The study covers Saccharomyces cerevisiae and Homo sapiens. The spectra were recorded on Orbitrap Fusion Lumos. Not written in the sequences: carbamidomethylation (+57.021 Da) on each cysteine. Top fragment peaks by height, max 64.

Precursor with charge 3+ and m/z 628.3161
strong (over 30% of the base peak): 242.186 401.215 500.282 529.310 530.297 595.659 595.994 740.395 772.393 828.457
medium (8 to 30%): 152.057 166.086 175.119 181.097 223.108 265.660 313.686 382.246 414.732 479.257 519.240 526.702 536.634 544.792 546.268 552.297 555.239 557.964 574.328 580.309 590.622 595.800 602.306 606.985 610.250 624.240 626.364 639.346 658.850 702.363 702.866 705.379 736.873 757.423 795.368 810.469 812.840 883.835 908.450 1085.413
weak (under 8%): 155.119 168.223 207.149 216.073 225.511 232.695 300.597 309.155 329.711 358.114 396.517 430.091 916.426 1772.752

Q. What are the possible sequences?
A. LKAS(ph)SLDLM(ox)AEVKPER
Certainty: 0.90
Close rivals: LKASS(ph)LDLM(ox)AEVKPER (0.10)

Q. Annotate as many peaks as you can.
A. 175.12 y1; 401.22 y3; 529.31 y4; 757.42 y6; 828.46 y7; 414.73 y7 2+; 544.79 y9 2+; 602.31 y10 2+; 658.85 y11 2+; 702.36 y12 2+; 590.62 y15 3+; 242.19 b2; 795.37 b7; 908.45 b8; 740.40 y6-NH3; 736.87 y13-H3PO4 2+; 772.39 y14-H3PO4 2+; 382.25 b4-H3PO4; 810.47 b8-H3PO4; 479.26 b9-H3PO4 2+; 519.24 b9-H2O 2+; 595.66 prec-H3PO4 3+; 606.99 prec-CH4SO 3+; 595.99 prec-H3PO4 3+ M+1; 702.87 y12 2+ M+1